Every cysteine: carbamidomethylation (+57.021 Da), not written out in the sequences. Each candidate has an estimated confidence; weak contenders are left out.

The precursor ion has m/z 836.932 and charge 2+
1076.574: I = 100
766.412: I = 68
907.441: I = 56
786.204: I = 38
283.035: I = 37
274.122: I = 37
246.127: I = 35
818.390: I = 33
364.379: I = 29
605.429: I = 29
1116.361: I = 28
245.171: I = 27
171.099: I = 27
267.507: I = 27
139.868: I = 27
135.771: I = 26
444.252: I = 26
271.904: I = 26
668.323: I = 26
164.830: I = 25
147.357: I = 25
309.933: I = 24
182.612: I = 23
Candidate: CLVSHPVNPPYYVK
Probability correct: 0.60
Not ruled out: none
Neutral mass: 1671.849 Da
Peak annotations: 246.127 a2; 274.122 b2; 766.412 y6; 907.441 b8; 1076.574 y9

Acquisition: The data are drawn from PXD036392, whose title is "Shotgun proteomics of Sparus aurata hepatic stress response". The biological source of the sample is Sparus aurata. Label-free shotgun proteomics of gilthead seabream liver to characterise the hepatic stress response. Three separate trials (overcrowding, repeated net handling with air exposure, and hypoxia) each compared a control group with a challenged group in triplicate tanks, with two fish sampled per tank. The protein sample was treated with trypsin for digestion. Data acquired on Q Exactive.